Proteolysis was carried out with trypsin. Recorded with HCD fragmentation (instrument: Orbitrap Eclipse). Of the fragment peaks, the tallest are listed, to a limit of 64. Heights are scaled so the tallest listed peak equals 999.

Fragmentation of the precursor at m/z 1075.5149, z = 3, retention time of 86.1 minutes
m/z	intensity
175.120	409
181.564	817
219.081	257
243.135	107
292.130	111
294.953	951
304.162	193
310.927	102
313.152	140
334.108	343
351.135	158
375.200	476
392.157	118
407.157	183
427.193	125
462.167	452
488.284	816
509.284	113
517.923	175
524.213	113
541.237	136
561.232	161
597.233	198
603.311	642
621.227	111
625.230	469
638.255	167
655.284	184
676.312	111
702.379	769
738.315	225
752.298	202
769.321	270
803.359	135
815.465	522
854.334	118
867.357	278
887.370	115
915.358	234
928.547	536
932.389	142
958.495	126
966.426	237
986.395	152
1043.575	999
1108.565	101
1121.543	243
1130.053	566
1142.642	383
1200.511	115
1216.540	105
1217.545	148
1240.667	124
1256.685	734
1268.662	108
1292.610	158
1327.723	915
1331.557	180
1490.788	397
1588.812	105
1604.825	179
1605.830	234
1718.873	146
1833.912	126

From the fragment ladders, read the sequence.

The neutral mass calculated from the precursor m/z 1075.5149 and charge 3+ is 3223.523 Da.

y ladder from the C-terminus, baseline water + proton = 19.018:
y1 175.120: +156.102 = R
y2 304.162: +129.042 = E
y3 375.200: +71.038 = A
y4 488.284: +113.084 = L/I
y5 603.311: +115.027 = D
y6 702.379: +99.068 = V
y7 815.465: +113.086 = L/I
y8 928.547: +113.082 = L/I
y9 1043.575: +115.028 = D
y10 1142.642: +99.067 = V
y11 1256.685: +114.043 = N
y12 1327.723: +71.038 = A
y13 1490.788: +163.065 = Y
y14 1604.825: +114.037 = N
y15 1718.873: +114.048 = N
Last y ion to MH+: 1505.66 = a stretch of undetermined residues

b series from the N-terminal end, starting value H+ (1.007):
b2 219.081: +218.074 = perhaps A + M(+15.99), or M + S (order unknown)
b3 334.108: +115.027 = D
b4 462.167: +128.059 = Q
b5 625.230: +163.063 = Y
b6 738.315: +113.085 = L/I
b7 867.357: +129.042 = E
b8 966.426: +99.069 = V

b 966.426 plus y 1718.873 differs from the neutral mass plus two protons by 540.24 = a stretch of undetermined residues

That gives [218.074 Da]DQYLEV[540.24 Da]NNYANVDLLVDLAER; these steps do not settle the rest. Leu and Ile weigh the same, so both are written L.

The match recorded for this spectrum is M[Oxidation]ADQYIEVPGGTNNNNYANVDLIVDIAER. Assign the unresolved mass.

218.074: M[Oxidation]A, 218.073 by calculation
540.24: PGGTNN, 540.229 by calculation
Calculated mass 3223.509 Da; observed 3223.523 Da.

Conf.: 0.99
Matched peaks:
y1: 175.120
b2: 219.081
internal-IE: 243.135
internal-QY: 292.130
y2: 304.162
internal-PGGT: 313.152
b3: 334.108
y3: 375.200
internal-NNY: 392.157
internal-DQY: 407.157
internal-PGGTN: 427.193
b4: 462.167
y4: 488.284
internal-PGGTNN: 541.237
b5-CH4SO: 561.232
a5: 597.233
y5: 603.311
b5: 625.230
y6: 702.379
b6: 738.315
b7-CH4SO: 803.359
y7: 815.465
b7: 867.357
y8: 928.547
b8: 966.426
y9: 1043.575
y21-NH3²⁺: 1121.543
y21²⁺: 1130.053
y10: 1142.642
y11: 1256.685
y12: 1327.723
y13: 1490.788
y14: 1604.825
y14 iso1: 1605.830
y15: 1718.873